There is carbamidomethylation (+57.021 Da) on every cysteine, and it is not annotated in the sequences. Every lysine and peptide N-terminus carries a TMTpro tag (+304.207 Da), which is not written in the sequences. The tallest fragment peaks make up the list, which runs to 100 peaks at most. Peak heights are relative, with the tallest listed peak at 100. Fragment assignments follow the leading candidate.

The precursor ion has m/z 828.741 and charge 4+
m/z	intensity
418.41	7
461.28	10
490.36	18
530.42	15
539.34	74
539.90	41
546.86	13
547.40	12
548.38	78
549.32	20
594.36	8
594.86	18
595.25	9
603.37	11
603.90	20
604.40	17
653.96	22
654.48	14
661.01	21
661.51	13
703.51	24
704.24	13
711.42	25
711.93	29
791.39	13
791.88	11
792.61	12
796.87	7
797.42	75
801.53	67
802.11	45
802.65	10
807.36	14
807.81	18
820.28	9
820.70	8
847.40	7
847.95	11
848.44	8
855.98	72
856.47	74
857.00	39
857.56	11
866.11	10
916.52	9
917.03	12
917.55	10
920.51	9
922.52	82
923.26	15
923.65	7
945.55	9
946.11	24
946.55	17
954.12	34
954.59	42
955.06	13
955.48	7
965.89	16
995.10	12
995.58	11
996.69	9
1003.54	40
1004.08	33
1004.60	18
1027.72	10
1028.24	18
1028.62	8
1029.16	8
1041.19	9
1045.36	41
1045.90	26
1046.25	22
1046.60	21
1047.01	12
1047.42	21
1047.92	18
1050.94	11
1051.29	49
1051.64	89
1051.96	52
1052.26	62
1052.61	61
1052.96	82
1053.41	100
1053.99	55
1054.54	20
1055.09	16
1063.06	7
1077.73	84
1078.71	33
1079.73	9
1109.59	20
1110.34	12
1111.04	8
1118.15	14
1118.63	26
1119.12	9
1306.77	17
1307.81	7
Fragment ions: 548.38 y2 +PK, 1077.73 y4 +PK, 539.34 y4^2+, 1306.77 y6 +TQ, 801.53 y9^2+ +PVV, 866.11 y10^2+ +E, 946.11 y11^2+ +C, 1053.41 y13^2+ +NT, 418.41 b1 +I, 490.36 b3^2+ +KE, 546.86 b4^2+ +L, 661.01 b6^2+ +NN, 711.42 b7^2+ +T, 856.47 b9^2+ +CE, 954.12 b11^2+ +PV, 1003.54 b12^2+ +V, 1118.15 b14^2+ +TQ, 922.52 b16^3+ +PK, 603.90 b5^2+ or y5^2+, 549.32 y2 isotope, 1078.71 y4 isotope, 1307.81 y6 isotope
Suggested sequence: IKELNNTCEPVVTQPKPK, almost certain
Share of listed intensity explained: 34%
Backbone bonds with an ion: 12 of 17
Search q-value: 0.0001
Protein's organism: Homo sapiens
Residues whose order the peaks leave open: K2-E3, P10-V11, T13-Q14, P15-K16, P17-K18

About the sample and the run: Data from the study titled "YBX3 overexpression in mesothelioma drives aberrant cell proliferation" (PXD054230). Organism(s): Homo sapiens. The study examines changes in RNA-binding proteins in malignant pleural mesothelioma using orthogonal organic phase separation (OOPS). Interfaces (RNA-bound proteins) and inputs (total proteome) of three patient-derived mesothelioma cell lines and healthy primary control cells grown under standard conditions were TMT-multiplexed and analysed, with each deposited result covering all cell lines. Sample details: material: cultured cells; mixed conditions: mesothelioma patient-derived cell lines 7T, 8T, 13T and healthy primary control cells. The digesting enzyme was trypsin. Instrument = Orbitrap Fusion Lumos; fragmentation = CID. The fragment scans are low resolution (about ±0.5 m/z).